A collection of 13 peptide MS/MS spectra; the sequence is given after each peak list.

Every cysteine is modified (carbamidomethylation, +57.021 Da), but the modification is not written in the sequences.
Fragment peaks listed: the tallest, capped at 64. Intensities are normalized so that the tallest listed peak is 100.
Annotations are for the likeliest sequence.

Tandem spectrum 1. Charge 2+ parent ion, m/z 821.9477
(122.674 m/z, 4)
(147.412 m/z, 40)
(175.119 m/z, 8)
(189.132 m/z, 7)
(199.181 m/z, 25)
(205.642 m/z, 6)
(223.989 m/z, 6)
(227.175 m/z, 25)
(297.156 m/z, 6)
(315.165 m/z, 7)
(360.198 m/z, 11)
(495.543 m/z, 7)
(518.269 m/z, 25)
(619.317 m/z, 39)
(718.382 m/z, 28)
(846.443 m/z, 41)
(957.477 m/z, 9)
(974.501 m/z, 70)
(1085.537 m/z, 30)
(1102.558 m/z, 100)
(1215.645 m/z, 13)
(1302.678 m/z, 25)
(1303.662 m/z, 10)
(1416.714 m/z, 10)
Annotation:
175.119: y1+
360.198: y3+
518.269: y5+
619.317: y6+
718.382: y7+
846.443: y8+
974.501: y9+
1102.558: y10+
1215.645: y11+
1302.678: y12+
1416.714: y13+
227.175: b2+
957.477: y9-NH3+
1085.537: y10-NH3+
199.181: a2+
297.156: int(LNS-H2O)
315.165: int(LNS)
Interpretation: ILNSLQQQVTSAGQR [near certain]
Theoretical neutral mass: 1641.8798 Da
Share of listed intensity explained: 85%
Backbone bonds with an ion: 11 of 14
Stretches of unproven order: S11-A12, G13-Q14

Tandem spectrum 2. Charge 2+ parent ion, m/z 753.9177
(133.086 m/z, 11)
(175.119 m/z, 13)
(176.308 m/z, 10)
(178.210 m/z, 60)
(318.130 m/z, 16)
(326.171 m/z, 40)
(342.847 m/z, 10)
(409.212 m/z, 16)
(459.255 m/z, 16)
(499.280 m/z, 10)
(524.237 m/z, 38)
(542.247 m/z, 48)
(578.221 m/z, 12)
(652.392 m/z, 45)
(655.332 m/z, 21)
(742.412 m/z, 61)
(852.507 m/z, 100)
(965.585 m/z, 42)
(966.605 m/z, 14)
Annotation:
175.119: y1+
652.392: y6+
852.507: y8+
965.585: y9+
326.171: b3+
542.247: b5+
655.332: b6+
409.212: b4-H2O+
524.237: b5-H2O+
318.130: int(TTD)
Interpretation: (-17.03)-QLTTDLVTGAVLHR [very likely]
Theoretical neutral mass: 1505.8202 Da
Share of listed intensity explained: 65%
Backbone bonds with an ion: 5 of 13
Stretches of unproven order: Q1-T3, T4-D5, V7-T8, G9-H13

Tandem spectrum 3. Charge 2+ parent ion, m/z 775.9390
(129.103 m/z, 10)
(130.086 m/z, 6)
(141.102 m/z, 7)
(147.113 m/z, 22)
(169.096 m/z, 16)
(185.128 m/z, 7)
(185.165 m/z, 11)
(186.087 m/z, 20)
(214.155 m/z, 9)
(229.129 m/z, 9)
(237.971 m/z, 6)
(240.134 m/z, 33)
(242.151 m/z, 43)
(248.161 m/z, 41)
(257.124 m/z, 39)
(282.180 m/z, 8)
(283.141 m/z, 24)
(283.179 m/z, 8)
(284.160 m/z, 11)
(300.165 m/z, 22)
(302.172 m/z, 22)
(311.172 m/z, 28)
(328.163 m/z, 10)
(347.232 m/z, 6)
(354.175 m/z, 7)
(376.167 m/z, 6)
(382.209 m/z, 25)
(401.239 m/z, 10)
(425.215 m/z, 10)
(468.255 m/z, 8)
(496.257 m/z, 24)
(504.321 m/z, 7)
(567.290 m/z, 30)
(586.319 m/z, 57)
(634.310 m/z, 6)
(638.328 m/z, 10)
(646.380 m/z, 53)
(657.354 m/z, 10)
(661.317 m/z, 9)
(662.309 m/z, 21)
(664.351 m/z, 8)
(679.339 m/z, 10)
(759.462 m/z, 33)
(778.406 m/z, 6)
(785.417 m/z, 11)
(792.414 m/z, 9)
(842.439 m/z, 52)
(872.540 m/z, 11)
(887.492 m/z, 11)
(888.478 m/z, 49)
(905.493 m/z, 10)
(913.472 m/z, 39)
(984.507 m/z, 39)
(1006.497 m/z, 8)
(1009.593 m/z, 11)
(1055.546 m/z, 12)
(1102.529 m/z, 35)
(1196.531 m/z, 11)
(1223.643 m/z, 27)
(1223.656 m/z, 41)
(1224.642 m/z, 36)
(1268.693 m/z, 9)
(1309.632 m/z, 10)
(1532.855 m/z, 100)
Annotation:
147.113: y1+
248.161: y2+
347.232: y3+
646.380: y6+
759.462: y7+
872.540: y8+
1009.593: y9+
242.151: b2+
679.339: b6+
792.414: b7+
905.493: b8+
129.103: y1-H2O+
130.086: y1-NH3+
661.317: b6-H2O+
662.309: b6-NH3+
887.492: b8-H2O+
888.478: b8-NH3+
214.155: a2+
284.160: int(TTV-H2O)
302.172: int(TTV)
Interpretation: QLGGWHILPTTVTK [near certain]
Theoretical neutral mass: 1549.8617 Da
Share of listed intensity explained: 31%
Backbone bonds with an ion: 8 of 13
Stretches of unproven order: Q1-L2, G3-W5, P9-T11

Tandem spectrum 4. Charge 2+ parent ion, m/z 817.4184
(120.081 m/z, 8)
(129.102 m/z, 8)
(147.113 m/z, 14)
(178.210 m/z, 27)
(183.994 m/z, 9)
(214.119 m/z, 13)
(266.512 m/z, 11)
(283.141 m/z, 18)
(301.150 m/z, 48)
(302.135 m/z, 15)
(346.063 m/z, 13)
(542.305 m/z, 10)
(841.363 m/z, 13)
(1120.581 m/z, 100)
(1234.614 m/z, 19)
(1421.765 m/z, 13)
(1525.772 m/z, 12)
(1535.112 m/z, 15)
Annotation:
147.113: y1+
1120.581: y10+
1234.614: y11+
214.119: b2+
301.150: b3+
129.102: y1-H2O+
283.141: b3-H2O+
542.305: int(PTVIM)
Interpretation: VNSVNPTVIMTEMAK [very likely]
Theoretical neutral mass: 1632.8215 Da
Share of listed intensity explained: 63%
Backbone bonds with an ion: 5 of 14
Stretches of unproven order: V1-N2, P6-A14

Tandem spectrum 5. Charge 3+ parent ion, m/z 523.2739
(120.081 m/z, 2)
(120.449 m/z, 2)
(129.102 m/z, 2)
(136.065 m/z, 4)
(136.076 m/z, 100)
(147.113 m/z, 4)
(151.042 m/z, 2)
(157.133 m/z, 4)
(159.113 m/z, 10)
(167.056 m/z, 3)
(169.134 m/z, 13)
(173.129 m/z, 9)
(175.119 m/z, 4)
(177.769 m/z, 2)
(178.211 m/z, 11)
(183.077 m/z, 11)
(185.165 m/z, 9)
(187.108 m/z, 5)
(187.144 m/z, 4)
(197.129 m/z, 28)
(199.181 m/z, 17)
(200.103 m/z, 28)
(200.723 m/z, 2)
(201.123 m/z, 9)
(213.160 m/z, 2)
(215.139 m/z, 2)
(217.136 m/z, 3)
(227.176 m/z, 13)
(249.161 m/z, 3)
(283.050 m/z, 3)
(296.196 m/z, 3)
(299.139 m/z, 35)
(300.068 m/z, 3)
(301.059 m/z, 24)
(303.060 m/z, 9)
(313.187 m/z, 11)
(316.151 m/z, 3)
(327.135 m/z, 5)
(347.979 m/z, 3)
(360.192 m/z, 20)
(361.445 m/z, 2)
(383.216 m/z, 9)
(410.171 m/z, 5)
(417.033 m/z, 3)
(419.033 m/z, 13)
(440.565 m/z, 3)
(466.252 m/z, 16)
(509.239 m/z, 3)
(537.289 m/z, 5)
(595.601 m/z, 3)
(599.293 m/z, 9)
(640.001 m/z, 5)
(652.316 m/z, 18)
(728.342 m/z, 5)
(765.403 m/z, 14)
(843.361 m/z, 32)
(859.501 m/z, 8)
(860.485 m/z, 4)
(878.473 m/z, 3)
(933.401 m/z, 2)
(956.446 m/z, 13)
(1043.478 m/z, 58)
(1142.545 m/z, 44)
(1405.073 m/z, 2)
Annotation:
175.119: y1+
383.216: y3+
599.293: y5+
843.361: y7+
956.446: y8+
1043.478: y9+
1142.545: y10+
200.103: b2+
313.187: b3+
183.077: b2-NH3+
316.151: int(SLD)
Interpretation: AQLIVSLDETDHAR [near certain]
Theoretical neutral mass: 1566.8002 Da
Share of listed intensity explained: 31%
Backbone bonds with an ion: 9 of 13
Stretches of unproven order: A1-Q2, D8-E9, T10-D11, H12-A13

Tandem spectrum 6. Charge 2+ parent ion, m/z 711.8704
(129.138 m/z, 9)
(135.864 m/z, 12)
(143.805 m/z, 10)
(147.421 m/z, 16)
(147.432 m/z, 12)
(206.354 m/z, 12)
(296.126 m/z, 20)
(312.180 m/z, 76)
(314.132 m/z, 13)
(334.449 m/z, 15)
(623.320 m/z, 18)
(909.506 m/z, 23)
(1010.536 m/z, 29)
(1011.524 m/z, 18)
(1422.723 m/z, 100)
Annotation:
312.180: y2+
623.320: y5+
909.506: y8+
1010.536: y9+
314.132: b3+
296.126: b3-H2O+
1422.723: precursor+
Interpretation: DPTVTASKPVDHR [very likely]
Theoretical neutral mass: 1421.7263 Da
Share of listed intensity explained: 73%
Backbone bonds with an ion: 5 of 12
Stretches of unproven order: D1-T3, A6-K8, P9-D11, H12-R13

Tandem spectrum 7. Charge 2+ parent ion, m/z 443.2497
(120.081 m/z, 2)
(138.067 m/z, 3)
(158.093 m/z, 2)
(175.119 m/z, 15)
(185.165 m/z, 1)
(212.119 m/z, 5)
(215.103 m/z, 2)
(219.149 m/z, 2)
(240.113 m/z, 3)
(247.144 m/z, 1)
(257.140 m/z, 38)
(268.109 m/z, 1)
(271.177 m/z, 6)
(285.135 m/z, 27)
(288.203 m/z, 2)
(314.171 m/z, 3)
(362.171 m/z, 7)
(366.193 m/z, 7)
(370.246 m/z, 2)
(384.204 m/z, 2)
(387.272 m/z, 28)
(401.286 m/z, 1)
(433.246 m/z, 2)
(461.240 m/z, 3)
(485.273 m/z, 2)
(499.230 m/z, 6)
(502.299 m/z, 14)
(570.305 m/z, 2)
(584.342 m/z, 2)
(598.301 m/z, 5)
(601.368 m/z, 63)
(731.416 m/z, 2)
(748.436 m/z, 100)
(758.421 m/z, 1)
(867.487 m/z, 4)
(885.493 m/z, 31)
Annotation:
175.119: y1+
288.203: y2+
387.272: y3+
502.299: y4+
601.368: y5+
748.436: y6+
285.135: b2+
384.204: b3+
499.230: b4+
598.301: b5+
158.093: y1-NH3+
271.177: y2-NH3+
370.246: y3-NH3+
485.273: y4-NH3+
584.342: y5-NH3+
731.416: y6-NH3+
366.193: b3-H2O+
257.140: a2+
570.305: a5+
885.493: precursor+
215.103: int(VD)
219.149: int(FV-CO)
247.144: int(FV)
314.171: int(VDV)
362.171: int(FVD)
461.240: int(FVDV)
120.081: F immonium
Interpretation: HFVDVIR [near certain]
Theoretical neutral mass: 884.4868 Da
Share of listed intensity explained: 95%
Backbone bonds with an ion: 6 of 6
Stretches of unproven order: none

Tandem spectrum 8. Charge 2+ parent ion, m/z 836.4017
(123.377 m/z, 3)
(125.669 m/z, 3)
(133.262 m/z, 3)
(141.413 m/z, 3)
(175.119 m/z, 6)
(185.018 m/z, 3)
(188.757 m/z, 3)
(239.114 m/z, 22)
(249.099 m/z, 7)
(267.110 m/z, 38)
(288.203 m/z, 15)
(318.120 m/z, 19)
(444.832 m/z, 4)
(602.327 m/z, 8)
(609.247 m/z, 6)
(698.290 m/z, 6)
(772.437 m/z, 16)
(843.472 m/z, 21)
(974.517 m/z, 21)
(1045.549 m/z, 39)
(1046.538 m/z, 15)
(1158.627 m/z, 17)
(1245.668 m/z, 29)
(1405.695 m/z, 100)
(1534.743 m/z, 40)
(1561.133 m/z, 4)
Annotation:
175.119: y1+
288.203: y2+
602.327: y6+
772.437: y8+
843.472: y9+
974.517: y10+
1045.549: y11+
1158.627: y12+
1245.668: y13+
1405.695: y14+
1534.743: y15+
267.110: b2+
698.290: b6+
249.099: b2-H2O+
609.247: b5-H2O+
239.114: a2+
Interpretation: HECSIAMAGLGGAELR [near certain]
Theoretical neutral mass: 1670.7869 Da
Share of listed intensity explained: 87%
Backbone bonds with an ion: 11 of 15
Stretches of unproven order: G9-L10, G11-E14

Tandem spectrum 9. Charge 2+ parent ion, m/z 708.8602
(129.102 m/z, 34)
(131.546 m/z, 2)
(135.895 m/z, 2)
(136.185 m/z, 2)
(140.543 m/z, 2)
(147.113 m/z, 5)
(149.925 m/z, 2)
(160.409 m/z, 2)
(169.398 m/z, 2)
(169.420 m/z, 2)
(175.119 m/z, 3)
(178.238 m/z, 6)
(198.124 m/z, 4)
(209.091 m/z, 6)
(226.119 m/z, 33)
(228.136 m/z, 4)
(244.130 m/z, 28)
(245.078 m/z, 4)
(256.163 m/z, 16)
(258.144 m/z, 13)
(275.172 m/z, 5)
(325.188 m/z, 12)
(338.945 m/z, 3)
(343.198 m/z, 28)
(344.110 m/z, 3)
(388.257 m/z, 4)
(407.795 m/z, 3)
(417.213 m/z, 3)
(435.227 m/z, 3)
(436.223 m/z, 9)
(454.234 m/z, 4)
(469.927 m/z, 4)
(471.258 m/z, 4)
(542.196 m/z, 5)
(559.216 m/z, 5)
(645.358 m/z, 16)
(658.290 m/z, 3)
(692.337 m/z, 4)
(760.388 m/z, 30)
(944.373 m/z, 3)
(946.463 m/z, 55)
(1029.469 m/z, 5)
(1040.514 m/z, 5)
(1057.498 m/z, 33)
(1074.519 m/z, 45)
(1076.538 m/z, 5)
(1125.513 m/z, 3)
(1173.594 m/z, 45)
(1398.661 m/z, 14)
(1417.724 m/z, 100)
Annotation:
147.113: y1+
275.172: y2+
388.257: y3+
645.358: y5+
760.388: y6+
946.463: y7+
1074.519: y8+
1173.594: y9+
244.130: b2+
343.198: b3+
471.258: b4+
1029.469: b8+
129.102: y1-H2O+
258.144: y2-NH3+
1057.498: y8-NH3+
226.119: b2-H2O+
325.188: b3-H2O+
454.234: b4-NH3+
228.136: int(VQ)
245.078: int(DE)
559.216: int(QWDE)
Interpretation: DKVQWDEQLQK [near certain]
Theoretical neutral mass: 1415.7045 Da
Share of listed intensity explained: 65%
Backbone bonds with an ion: 8 of 10
Stretches of unproven order: D1-K2, E7-Q8

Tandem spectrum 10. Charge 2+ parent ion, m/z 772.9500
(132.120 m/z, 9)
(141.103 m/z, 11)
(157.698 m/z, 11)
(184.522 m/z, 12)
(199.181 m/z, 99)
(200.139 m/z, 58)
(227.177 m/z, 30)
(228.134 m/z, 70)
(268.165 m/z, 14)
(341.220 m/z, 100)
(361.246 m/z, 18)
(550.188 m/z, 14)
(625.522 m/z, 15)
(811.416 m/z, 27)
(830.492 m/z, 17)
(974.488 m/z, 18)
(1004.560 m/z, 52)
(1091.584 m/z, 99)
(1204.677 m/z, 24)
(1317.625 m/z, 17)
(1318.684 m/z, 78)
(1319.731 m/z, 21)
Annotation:
361.246: y3+
830.492: y7+
1004.560: y9+
1091.584: y10+
1204.677: y11+
227.177: b2+
341.220: b3+
199.181: a2+
200.139: int(IN-CO)
228.134: int(IN)
Interpretation: IINLSSSIENITIK [very likely]
Theoretical neutral mass: 1543.8821 Da
Share of listed intensity explained: 70%
Backbone bonds with an ion: 6 of 13
Stretches of unproven order: I8-I11, T12-K14

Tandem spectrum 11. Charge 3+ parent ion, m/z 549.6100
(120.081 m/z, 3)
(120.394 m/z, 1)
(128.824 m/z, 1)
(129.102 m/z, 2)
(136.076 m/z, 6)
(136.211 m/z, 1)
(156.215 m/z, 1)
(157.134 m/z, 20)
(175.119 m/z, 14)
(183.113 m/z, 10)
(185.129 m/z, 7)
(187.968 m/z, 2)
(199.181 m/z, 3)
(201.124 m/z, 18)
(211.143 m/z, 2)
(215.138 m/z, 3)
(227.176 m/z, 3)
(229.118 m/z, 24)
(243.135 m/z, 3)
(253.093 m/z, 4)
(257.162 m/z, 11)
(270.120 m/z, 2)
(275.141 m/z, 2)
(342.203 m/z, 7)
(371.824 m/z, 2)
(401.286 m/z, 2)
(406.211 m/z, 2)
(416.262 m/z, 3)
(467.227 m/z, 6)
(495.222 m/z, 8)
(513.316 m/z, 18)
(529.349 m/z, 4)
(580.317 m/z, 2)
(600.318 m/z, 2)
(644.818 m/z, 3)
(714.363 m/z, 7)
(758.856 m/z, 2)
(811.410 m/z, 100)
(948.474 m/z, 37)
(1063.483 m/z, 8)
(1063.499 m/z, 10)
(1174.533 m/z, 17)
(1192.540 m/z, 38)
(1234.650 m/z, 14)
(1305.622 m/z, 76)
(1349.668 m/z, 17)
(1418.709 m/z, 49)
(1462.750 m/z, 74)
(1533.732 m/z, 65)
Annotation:
175.119: y1+
600.318: y4+
714.363: y5+
811.410: y6+
406.211: y6++
948.474: y7+
1063.499: y8+
1192.540: y9+
1305.622: y10+
1418.709: y11+
1533.732: y12+
229.118: b2+
342.203: b3+
257.162: y2-NH3+
1174.533: y9-H2O+
758.856: y12-NH3++
201.124: a2+
199.181: int(IL-CO)
215.138: int(LE-CO)
227.176: int(IL)
243.135: int(LE)
253.093: int(DH)
495.222: int(LEDH)
136.076: Y immonium
Interpretation: LDILEDHPNYYVR [near certain]
Theoretical neutral mass: 1645.8100 Da
Share of listed intensity explained: 71%
Backbone bonds with an ion: 10 of 12
Stretches of unproven order: Y10-V12

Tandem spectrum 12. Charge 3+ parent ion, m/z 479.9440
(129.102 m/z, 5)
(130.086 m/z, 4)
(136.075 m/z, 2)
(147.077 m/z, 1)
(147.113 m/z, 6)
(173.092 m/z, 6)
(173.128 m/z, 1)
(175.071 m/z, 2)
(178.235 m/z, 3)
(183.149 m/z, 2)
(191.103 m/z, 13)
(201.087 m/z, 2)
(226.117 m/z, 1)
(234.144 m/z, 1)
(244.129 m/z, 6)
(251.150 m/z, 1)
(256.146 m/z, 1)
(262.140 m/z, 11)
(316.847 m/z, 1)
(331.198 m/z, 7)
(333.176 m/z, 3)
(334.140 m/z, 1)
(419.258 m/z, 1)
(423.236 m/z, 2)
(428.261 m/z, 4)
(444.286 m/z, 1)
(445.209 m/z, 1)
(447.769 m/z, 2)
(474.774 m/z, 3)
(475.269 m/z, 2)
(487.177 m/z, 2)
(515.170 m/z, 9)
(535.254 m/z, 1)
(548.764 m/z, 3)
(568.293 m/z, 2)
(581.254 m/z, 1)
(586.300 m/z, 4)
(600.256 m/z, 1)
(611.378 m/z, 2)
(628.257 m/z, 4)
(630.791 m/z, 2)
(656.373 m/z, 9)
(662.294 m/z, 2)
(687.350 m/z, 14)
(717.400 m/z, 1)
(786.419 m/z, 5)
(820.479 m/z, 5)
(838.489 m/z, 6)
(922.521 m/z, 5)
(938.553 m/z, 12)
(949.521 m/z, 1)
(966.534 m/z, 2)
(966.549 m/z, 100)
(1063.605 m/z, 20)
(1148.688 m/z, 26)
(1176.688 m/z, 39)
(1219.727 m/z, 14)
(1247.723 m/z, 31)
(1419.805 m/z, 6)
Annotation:
191.103: y2+
262.140: y3+
838.489: b7+
966.549: b8+
1063.605: b9+
1176.688: b10+
1247.723: b11+
173.092: y2-H2O+
244.129: y3-H2O+
820.479: b7-H2O+
949.521: b8-NH3+
474.774: b8-H2O++
475.269: b8-NH3++
938.553: a8+
1148.688: a10+
1219.727: a11+
226.117: int(QP)
Interpretation: RREPVVTQPLATA [very likely]
Theoretical neutral mass: 1436.8100 Da
Share of listed intensity explained: 70%
Backbone bonds with an ion: 5 of 12
Stretches of unproven order: R1-T7, T12-A13

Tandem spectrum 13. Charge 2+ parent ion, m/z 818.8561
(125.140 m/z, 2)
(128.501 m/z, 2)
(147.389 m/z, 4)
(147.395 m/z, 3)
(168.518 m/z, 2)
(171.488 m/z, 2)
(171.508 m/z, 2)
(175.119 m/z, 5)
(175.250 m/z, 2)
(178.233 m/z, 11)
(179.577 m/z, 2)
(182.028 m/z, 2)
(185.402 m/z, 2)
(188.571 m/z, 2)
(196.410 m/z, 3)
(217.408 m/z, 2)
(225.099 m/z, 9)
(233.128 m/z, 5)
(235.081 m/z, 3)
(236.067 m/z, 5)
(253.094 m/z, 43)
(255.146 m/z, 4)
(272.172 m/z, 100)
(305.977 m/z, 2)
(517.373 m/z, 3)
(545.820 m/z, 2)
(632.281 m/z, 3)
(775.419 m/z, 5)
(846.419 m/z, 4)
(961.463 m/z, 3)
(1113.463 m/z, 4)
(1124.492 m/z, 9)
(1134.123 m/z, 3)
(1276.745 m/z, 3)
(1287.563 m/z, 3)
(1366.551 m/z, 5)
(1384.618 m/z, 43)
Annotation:
175.119: y1+
272.172: y2+
632.281: y5+
846.419: y7+
1124.492: y9+
1287.563: y10+
1384.618: y11+
253.094: b2+
255.146: y2-NH3+
235.081: b2-H2O+
225.099: a2+
Interpretation: DHPYYDTIMNDPR [near certain]
Theoretical neutral mass: 1635.6988 Da
Share of listed intensity explained: 73%
Backbone bonds with an ion: 7 of 12
Stretches of unproven order: D1-H2, Y5-D6, T7-I8, M9-D11

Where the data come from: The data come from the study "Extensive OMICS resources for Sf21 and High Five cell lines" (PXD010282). Species in the dataset: Spodoptera frugiperda and Trichoplusia ni. The proteins were cleaved with trypsin. Fragments with a clear isotope pattern were recalculated as singly charged ions.